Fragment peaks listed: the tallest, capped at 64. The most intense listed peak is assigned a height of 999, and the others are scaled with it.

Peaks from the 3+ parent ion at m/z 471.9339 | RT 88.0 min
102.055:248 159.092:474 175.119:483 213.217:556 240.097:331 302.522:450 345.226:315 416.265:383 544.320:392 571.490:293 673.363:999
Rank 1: VSAAWLIEQAGIR
Conf.: 90%
PTMs: none; Error: +1.6 ppm; Bonds covered: 5 of 12; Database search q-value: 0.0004; Observed mass: 1412.780 Da; Residues whose order the peaks leave open: V1-I7, G11-I12
Labelled peaks:
ion	m/z
imm(E)	102.055
imm(W)	159.092
y1	175.119
y3	345.226
y4	416.265
y5	544.320
y6	673.363

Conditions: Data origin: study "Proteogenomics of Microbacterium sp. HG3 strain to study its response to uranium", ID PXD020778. Sampled organism(s): Microbacterium sp. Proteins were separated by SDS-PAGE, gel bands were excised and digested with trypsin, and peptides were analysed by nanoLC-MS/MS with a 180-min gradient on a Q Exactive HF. Proteins were subjected to digestion with trypsin. Data were collected on Q Exactive HF.